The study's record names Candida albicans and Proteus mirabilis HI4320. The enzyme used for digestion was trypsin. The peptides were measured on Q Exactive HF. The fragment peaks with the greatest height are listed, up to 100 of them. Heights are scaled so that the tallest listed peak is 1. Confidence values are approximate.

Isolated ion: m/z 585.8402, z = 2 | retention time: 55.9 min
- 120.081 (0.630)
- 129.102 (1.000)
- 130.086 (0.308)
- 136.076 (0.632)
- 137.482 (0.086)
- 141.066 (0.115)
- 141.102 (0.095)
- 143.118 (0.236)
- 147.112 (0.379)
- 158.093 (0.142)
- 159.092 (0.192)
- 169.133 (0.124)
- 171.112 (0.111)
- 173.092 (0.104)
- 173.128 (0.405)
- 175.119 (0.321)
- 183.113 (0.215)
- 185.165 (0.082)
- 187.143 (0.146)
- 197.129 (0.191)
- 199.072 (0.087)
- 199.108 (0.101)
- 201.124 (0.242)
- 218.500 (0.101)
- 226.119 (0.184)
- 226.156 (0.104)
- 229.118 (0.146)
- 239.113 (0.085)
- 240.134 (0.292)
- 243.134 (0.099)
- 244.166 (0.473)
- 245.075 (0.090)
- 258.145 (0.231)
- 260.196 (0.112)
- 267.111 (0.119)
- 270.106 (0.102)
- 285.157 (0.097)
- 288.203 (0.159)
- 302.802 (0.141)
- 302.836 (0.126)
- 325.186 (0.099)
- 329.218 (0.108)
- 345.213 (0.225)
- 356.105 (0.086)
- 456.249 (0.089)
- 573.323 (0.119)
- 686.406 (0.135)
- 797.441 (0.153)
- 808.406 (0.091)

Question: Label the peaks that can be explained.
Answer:
y_1-H2O	129.10
y_2	244.17
a_2	173.13
y_1	147.11
y_1-NH3	130.09
b_3-H2O	240.13
b_2	201.12
b_3	258.15
y_3	345.21
b_2-H2O	183.11
y_7-NH3	797.44
y_6	686.41
y_5	573.32
y_2-H2O	226.16
GVQ internal	285.16
y_4-H2O	456.25

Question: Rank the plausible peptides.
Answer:
1) LSGVQLVETPK (99%)

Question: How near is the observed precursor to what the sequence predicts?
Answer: With a calculated m/z of 585.8401, the error comes to +0.2 ppm.